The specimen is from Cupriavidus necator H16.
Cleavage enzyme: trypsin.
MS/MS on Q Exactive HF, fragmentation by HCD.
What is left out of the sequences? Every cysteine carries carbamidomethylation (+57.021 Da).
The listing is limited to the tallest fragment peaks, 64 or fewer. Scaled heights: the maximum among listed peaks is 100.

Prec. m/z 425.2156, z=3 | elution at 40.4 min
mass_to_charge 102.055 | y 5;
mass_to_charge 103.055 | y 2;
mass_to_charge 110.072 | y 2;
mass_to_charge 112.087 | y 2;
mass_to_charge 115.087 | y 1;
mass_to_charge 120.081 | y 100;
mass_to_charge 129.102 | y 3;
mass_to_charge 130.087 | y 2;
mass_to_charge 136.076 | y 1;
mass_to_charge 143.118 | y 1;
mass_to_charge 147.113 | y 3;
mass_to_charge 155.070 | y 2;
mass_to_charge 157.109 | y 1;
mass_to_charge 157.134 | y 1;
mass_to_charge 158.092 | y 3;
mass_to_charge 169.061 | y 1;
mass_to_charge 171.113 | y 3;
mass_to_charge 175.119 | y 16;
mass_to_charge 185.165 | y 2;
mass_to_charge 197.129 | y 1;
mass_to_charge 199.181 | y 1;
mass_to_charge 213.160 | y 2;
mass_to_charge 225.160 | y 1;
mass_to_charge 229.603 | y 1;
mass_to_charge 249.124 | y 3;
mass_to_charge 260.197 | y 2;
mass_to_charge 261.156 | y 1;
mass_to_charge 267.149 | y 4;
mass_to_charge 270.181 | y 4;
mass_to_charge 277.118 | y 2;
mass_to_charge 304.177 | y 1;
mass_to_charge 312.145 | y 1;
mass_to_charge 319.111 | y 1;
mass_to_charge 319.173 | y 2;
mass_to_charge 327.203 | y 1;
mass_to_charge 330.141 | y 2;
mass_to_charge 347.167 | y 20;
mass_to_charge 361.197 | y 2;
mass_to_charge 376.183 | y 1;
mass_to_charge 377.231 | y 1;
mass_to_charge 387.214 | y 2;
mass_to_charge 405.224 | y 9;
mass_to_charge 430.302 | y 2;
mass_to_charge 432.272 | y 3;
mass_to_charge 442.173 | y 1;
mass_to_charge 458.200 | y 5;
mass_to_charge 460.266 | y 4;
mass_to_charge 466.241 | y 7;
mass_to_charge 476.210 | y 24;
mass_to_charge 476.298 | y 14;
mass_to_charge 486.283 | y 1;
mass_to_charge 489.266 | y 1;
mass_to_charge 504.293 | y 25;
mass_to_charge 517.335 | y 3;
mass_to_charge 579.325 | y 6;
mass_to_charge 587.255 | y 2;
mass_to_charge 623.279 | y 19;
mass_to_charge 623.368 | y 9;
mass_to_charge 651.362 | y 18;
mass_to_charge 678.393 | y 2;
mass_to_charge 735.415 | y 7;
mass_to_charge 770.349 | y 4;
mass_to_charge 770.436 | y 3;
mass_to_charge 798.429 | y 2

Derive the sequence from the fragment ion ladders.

At charge 3+, a precursor m/z of 425.2156 gives a neutral mass of 1272.625 Da.

y ions: C-terminus first, starting mass water plus a proton (19.018):
y1 175.119: +156.101 = R
y3 347.167: +172.048 = a gap that fits D + G (order open)
y4 476.210: +129.043 = E
y5 623.279: +147.069 = F
y6 770.349: +147.070 = F
From the final y ion to the whole peptide (MH+): 503.28 = a gap of unknown composition

Reading the b ions from the N-terminus, with a proton (1.007) as the start:
b2 304.177: +303.170 = a gap that fits F + R (order open)
b3 405.224: +101.047 = T
b4 504.293: +99.069 = V
b5 651.362: +147.069 = F
b6 798.429: +147.067 = F

From these steps alone: <gap 303.170>TVFFE<gap 172.048>R.

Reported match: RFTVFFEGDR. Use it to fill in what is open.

303.170 Da is RF, whose residues add up to 303.170.
172.048 Da is GD, whose residues add up to 172.048.
The whole peptide comes to 1272.625 Da, against 1272.625 measured.

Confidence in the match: 0.99
Matched peaks:
  175.119 y(1)
  347.167 y(3)
  476.210 y(4)
  623.279 y(5)
  312.145 y(5) 2+
  770.349 y(6)
  304.177 b(2)
  405.224 b(3)
  504.293 b(4)
  651.362 b(5)
  798.429 b(6)
  157.109 y(1)-H2O
  158.092 y(1)-NH3
  330.141 y(3)-NH3
  458.200 y(4)-H2O
  229.603 y(4)-H2O 2+
  387.214 b(3)-H2O
  486.283 b(4)-H2O
  377.231 a(3)
  476.298 a(4)
  623.368 a(5)
  770.436 a(6)
  249.124 internal FT
  277.118 internal FE
  102.055 imm E
  112.087 imm R-NH3
  120.081 imm F
Probable co-eluting peptide: IGVIFGSR, 2+, precursor 424.75. Ions: b(2) 171.113, b(3) 270.181, y(3) 319.173, y(4) 466.241, y(5) 579.325, y(6) 678.393, y(7) 735.415